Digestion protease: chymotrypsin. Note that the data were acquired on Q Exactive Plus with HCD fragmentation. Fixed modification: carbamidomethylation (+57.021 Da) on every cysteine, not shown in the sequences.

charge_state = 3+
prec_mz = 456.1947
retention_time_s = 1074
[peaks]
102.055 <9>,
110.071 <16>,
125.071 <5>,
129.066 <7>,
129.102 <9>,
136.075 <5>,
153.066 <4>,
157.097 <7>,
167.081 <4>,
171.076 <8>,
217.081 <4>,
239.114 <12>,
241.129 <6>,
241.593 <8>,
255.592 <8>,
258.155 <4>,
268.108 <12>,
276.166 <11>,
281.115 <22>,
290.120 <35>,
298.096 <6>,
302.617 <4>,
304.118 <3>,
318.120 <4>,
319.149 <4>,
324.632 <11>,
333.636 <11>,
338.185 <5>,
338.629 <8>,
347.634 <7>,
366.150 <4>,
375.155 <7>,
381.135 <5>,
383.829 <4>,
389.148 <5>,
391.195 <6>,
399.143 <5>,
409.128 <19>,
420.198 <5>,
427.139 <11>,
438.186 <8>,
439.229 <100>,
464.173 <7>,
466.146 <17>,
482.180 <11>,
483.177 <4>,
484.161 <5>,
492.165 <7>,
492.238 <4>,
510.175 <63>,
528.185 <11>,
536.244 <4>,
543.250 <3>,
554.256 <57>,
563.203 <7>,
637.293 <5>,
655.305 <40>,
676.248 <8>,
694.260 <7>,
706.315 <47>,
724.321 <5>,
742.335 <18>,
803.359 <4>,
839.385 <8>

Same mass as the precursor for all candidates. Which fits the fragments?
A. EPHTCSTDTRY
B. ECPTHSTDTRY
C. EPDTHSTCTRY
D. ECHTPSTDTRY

Candidate D: ECHTPSTDTRY. Count the b and y ions that match: 5 for A, 5 for B, 2 for C and 9 for D.

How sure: 99%
Identified fragments:
- a1, 102.055
- Imm-H, 110.071
- Imm-Y, 136.075
- TD internal, 217.081
- HT internal, 239.114
- b4-H2O++, 255.592
- TR internal, 258.155
- CH internal, 298.096
- b5-H2O++, 304.118
- y5-H2O++, 319.149
- y2, 338.185
- b6-H2O++, 347.634
- a3, 399.143
- b3-H2O, 409.128
- y7++, 420.198
- b3, 427.139
- y3, 439.229
- b4-H2O, 510.175
- b4, 528.185
- y4-H2O, 536.244
- y4, 554.256
- y5-H2O, 637.293
- y5, 655.305
- b6-H2O, 694.260
- y6-H2O, 724.321
- y6, 742.335
- y7, 839.385